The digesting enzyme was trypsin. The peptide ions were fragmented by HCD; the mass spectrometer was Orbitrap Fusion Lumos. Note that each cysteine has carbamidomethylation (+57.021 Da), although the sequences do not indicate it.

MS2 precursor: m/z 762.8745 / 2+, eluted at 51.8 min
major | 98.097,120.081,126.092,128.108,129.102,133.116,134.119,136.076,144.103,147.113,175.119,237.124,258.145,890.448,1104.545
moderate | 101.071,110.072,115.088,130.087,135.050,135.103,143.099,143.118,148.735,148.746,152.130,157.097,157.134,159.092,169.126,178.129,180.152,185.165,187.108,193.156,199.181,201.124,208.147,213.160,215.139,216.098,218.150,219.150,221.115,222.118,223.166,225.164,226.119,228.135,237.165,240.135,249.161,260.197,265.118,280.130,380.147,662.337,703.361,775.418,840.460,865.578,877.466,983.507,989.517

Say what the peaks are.
136.08 -> imm(Y), 129.10 -> a2+, 890.45 -> y8+, 1104.55 -> y10+, 258.15 -> b3+, 147.11 -> y1+, 240.14 -> b3-H2O+, 380.15 -> int(TYD), 662.34 -> y6+, 989.52 -> y9+, 130.09 -> y1-NH3+, 157.10 -> b2+, 775.42 -> y7+, 260.20 -> y2+

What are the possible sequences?
#1 GVTYDVDLTADDLK | 0.99

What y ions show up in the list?
y1, y2, y6, y7, y8, y9 and y10.